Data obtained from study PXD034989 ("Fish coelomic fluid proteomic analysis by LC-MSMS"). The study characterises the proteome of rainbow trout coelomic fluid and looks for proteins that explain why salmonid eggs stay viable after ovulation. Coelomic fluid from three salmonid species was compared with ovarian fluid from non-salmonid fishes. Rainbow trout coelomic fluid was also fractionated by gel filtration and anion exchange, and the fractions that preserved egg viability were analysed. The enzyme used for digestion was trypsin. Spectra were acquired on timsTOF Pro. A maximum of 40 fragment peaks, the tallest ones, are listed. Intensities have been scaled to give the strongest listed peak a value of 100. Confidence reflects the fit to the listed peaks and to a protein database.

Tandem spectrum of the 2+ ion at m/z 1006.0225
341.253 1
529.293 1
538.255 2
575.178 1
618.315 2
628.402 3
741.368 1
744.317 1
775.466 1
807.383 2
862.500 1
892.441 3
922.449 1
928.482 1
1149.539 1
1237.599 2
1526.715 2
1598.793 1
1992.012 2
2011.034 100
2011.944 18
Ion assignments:
* 529.293 = y5
* 807.383 = y7
* 1149.539 = y10
* 892.441 = y16++
* 341.253 = b3
* 628.402 = b6
* 775.466 = b7
* 862.500 = b8
* 2011.034 = precursor
Matches:
1. KVISSIFSNLDYDDIGPK [highly likely]
Modifications: none
Formula: C91H143N21O30
Calculated mass: 2010.0310 Da
Measured neutral mass: 2010.030 Da